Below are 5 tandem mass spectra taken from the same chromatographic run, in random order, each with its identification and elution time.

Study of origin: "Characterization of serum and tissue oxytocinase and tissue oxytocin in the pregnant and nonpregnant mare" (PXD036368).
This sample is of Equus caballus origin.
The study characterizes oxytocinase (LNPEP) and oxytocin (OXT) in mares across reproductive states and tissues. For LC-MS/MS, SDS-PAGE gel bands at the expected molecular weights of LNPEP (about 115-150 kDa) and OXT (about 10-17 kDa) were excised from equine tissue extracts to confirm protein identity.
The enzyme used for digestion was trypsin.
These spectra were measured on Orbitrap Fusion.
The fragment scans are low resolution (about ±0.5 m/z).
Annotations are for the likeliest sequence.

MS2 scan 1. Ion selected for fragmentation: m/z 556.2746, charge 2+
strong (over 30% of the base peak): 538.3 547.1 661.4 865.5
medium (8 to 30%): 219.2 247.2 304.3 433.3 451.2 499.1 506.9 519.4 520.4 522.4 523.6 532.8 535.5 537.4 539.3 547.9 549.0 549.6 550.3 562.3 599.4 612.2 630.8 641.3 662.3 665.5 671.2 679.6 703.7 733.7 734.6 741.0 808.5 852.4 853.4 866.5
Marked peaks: a2 at 219.2, b2 at 247.2, y2 or b3 at 304.3, y3 or b4-H2O at 433.3, b4 at 451.2, y8^2 at 506.9, a5 at 522.4, precursor-H2O^2 at 547.1, b5 at 550.3, y4 at 562.3, y5 at 661.4, y5 isotope at 662.3, y6 or b7 at 808.5, y7 at 865.5, y7 isotope at 866.5
Candidate sequences:
* VFGFVEEER 0.99
RT (min): 27.2

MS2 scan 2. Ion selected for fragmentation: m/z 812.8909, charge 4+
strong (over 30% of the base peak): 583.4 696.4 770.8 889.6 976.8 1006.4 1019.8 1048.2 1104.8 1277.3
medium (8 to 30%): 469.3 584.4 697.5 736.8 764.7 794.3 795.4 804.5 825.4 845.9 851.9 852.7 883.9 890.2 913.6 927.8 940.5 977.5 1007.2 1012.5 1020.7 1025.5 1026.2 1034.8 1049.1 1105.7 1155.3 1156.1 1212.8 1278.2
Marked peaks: y3 at 469.3, y4 at 583.4, y4 isotope at 584.4, y5 at 696.4, y5 isotope at 697.5, b20^3 at 770.8, y6 at 825.4, b22^3 at 851.9, b23^3 or b15-H2O^2 at 889.6, y15^2 at 913.6, b24^3 at 927.8, y7 at 940.5, b25^3 at 976.8, y25^3 at 1012.5, b17^2 at 1019.8, y17^2 at 1034.8, b18^2 at 1048.2, b19^2 at 1104.8, b20^2 at 1155.3, b21^2 at 1212.8, b22^2 at 1277.3
Candidate sequences:
* DVDEAYM[Oxidation]NKVELESRLEGLTDEINFFR 0.99
RT (min): 50.3

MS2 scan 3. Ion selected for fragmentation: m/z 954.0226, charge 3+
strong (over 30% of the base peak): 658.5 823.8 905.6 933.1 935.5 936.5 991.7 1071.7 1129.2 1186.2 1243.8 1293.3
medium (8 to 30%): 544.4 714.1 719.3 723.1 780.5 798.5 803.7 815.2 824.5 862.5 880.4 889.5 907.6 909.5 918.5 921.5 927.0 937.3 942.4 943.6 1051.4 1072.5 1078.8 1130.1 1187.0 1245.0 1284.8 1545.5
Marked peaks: y11^2 at 658.5, y12-H2O^2 at 714.1, b6 at 719.3, y12^2 at 723.1, y13^2 at 780.5, y14^2 at 823.8, y15^2 at 905.6, b8 at 936.5, b8 isotope at 937.3, b16^2 at 942.4, y17^2 at 991.7, b9 at 1051.4, y18^2 at 1071.7, y19^2 at 1129.2, y20^2 at 1186.2, y21^2 at 1243.8, y22^2 at 1293.3, b13 at 1545.5
Candidate sequences:
* C[Carbamidomethyl]DVDNDC[Carbamidomethyl]GDYSDEPIQEC[Carbamidomethyl]M[Oxidation]SAAHR 0.99
RT (min): 18.9

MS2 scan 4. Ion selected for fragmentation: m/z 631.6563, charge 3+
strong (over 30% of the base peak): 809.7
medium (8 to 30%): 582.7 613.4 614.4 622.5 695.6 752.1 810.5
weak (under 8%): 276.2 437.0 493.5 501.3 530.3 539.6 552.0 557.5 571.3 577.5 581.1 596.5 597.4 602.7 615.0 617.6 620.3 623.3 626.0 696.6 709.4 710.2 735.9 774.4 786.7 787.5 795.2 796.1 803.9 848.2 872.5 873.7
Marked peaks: b2 at 276.2, y13^3 at 582.7, y10^2 at 695.6, y5 at 709.4, y11^2 at 752.1, y12^2 at 809.7, y6 at 872.5
Candidate sequences:
* FKDIFQEIYDKQYR 0.99
RT (min): 33.5

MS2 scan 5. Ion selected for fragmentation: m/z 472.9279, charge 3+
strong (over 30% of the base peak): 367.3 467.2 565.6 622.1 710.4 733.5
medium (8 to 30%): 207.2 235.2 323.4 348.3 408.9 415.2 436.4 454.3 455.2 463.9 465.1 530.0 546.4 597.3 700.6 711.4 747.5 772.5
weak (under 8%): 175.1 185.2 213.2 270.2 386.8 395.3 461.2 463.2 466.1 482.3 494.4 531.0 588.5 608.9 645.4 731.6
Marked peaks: y5^2 at 323.4, b8^2 at 386.8, y11^3 at 415.2, b9^2 at 436.4, precursor-H2O^3 at 467.2, y8^2 at 494.4, y9^2 at 530.0, y4 at 546.4, y10^2 or b11^2 at 565.6, y11^2 or b12^2 at 622.1, y5 at 645.4, b8 at 772.5
Candidate sequences:
* SSLAADKVVEEIR 0.99
RT (min): 22.1